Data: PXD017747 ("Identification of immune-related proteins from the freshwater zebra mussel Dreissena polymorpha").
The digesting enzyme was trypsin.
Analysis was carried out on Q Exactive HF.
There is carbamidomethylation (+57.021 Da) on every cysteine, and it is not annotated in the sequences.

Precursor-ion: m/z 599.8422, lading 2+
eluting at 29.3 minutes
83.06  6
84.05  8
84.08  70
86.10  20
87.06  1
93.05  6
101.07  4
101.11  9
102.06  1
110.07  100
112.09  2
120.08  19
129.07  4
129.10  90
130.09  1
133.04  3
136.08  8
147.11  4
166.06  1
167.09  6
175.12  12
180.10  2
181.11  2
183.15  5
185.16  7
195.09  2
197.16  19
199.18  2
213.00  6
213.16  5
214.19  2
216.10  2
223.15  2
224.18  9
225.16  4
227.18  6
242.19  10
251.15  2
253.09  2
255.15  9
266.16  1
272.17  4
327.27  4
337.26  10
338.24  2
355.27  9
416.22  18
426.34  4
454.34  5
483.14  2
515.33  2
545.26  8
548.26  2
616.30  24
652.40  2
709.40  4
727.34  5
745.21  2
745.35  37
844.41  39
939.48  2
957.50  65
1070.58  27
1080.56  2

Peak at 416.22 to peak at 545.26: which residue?
The observed gap, 129.04, agrees with the residue mass of glutamate (E), 129.04.

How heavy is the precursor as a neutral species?
Mass (neutral) 1197.670 Da, computed as (m/z − 1.00728) × 2.

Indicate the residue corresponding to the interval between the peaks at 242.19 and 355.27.
Between the peaks lies a gap of 113.08, matching leucine or isoleucine (L/I), for which the residue mass is 113.08.

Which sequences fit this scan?
KLLVEAEGSPR
Certainty: confident, 99%
Also possible: nothing close

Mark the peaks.
84.08	immonium K-NH3
957.50	y9
844.41	y8
745.35	y7
1070.58	y10
616.30	y6
86.10	immonium L/I
416.22	y4
175.12	y1
337.26	b3-H2O
242.19	b2
255.15	y2-NH3
101.11	a1
355.27	b3
224.18	b2-H2O
84.05	immonium E-H2O
545.26	y5
185.16	int(LV-CO)
227.18	int(LL)
454.34	b4
213.16	int(LV)
727.34	y7-H2O
426.34	a4
272.17	y2
225.16	b2-NH3
327.27	a3
199.18	int(LL-CO)
338.24	b3-NH3
112.09	immonium R-NH3
939.48	y9-H2O
214.19	a2
102.06	immonium E

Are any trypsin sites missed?
Missed cleavages: 1; C-terminal to K1.

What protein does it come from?
Uncharacterized protein (DPMN_036568, A0A9D4M9N4), residues 224 to 234; it is shared, with other genes numbering 1.

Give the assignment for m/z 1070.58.
The peak at m/z 1070.58 is assigned to y10, which represents the last 10 residues (LLVEAEGSPR), charge 1+.